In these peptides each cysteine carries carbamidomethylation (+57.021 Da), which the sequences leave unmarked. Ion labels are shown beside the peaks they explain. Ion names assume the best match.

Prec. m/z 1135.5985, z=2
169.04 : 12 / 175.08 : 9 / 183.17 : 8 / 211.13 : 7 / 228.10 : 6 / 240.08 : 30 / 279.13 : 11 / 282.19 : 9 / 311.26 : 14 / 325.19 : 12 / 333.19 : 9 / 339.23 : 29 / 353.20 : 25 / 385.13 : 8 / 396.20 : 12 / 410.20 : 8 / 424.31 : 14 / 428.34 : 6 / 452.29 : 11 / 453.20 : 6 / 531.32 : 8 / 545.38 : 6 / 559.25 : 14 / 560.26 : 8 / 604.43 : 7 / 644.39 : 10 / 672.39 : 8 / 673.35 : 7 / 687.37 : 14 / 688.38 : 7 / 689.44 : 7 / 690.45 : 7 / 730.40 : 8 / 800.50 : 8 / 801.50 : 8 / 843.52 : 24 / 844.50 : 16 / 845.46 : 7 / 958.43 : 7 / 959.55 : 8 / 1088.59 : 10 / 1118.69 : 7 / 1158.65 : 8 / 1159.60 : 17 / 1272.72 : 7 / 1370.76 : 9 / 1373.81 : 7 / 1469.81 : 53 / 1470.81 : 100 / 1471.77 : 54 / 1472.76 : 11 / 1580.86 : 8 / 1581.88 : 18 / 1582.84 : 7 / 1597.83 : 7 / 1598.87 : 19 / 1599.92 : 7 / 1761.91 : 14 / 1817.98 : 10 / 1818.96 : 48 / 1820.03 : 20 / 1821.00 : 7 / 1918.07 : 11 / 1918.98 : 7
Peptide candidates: unassigned
Neutral mass: 2269.182 Da

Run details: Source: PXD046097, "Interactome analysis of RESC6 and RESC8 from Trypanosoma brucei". The sample was taken from Trypanosoma brucei. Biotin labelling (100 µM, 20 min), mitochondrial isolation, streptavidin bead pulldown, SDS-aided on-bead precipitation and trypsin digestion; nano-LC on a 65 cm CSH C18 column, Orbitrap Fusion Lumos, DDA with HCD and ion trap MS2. Recorded for this sample: strain: procyclic form 29-13; material: mitochondrial extract; extract: streptavidin pulldown of biotinylated proteins; genotype: RESC8-TurboID, RESC14 RNAi. Enzymatic digestion was performed using trypsin. Mass spectrometer: Orbitrap Fusion Lumos. Fragmentation method: HCD. Expect fragment mass errors of up to 0.5 m/z.